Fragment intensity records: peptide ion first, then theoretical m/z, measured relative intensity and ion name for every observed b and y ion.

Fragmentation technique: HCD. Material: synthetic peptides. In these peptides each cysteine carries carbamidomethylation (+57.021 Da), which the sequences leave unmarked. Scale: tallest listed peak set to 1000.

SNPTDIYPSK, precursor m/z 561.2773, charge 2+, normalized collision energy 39
331.198(1000)[y3] 494.261(250)[y4] 202.082(220)[b2] 823.420(190)[y7] 234.145(180)[y2]
147.113(150)[y1] 722.372(120)[y6] 920.472(90)[y8] 607.345(80)[y5] 460.740(70)[y8^2]

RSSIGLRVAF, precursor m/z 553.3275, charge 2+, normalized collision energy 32
166.086(1000)[y1] 385.735(650)[b7^2] 949.547(520)[y9] 470.788(370)[b9^2] 237.123(250)[y2]
862.515(230)[y8] 501.278(220)[b5] 614.362(200)[b6] 662.398(180)[y6] 435.269(150)[b8^2]
444.257(130)[b4] 775.482(110)[y7] 336.192(80)[y3]

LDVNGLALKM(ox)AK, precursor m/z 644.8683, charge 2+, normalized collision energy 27
530.813(1000)[y10^2] 677.401(460)[y6] 961.550(400)[y9] 588.326(360)[y11^2] 847.507(350)[y8]
481.279(320)[y9^2] 229.118(310)[b2] 493.280(160)[y4] 606.364(150)[y5] 365.185(130)[y3]
790.486(130)[y7] 328.187(110)[b3] 218.150(100)[y2] 499.251(100)[b5] 147.113(90)[y1]
1060.618(90)[y10] 612.335(70)[b6] 683.372(60)[b7] 442.230(50)[b4] 1071.587(50)[b10]
1142.624(50)[b11] 796.456(40)[b8] 1175.645(40)[y11] 424.257(30)[y8^2] 924.551(30)[b9]
536.297(20)[b10^2]

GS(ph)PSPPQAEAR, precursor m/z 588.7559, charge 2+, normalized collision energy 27
384.704(1000)[y7^2] 768.400(920)[y7] 855.432(360)[y8] 476.746(320)[y9^2] 671.347(160)[y6]
246.156(90)[y2] 175.119(60)[y1] 446.236(40)[y4] 375.199(30)[y3] 409.112(30)[b4]
574.294(30)[y5] 428.220(20)[y8^2] 952.485(20)[y9] 336.177(10)[y6^2]

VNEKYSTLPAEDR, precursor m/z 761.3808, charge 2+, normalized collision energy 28
1051.505(1000)[y9] 888.442(790)[y8] 587.278(600)[y5] 590.304(220)[y10^2] 634.320(220)[b5]
801.410(220)[y7] 214.119(200)[b2] 343.161(180)[b3] 700.362(170)[y6] 711.847(170)[y12^2]
654.825(140)[y11^2] 175.119(130)[y1] 1179.600(130)[y10] 290.146(90)[y2] 935.483(90)[b8]
1308.643(90)[y11] 471.256(80)[b4] 721.352(60)[b6] 490.226(30)[y4] 419.188(20)[y3]
822.399(20)[b7] 1347.643(20)[b12]

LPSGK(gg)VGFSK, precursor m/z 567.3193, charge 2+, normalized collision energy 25
510.777(1000)[y9^2] 923.495(250)[y8] 1020.547(90)[y9] 462.251(70)[y8^2] 211.144(60)[b2]
438.235(50)[y4] 537.303(50)[y5] 836.462(50)[y7] 234.145(40)[y2] 900.494(40)[b8]
696.404(30)[b6] 147.113(20)[y1] 298.176(20)[b3] 597.336(20)[b5] 987.526(20)[b9]
381.213(10)[y3] 779.441(10)[y6]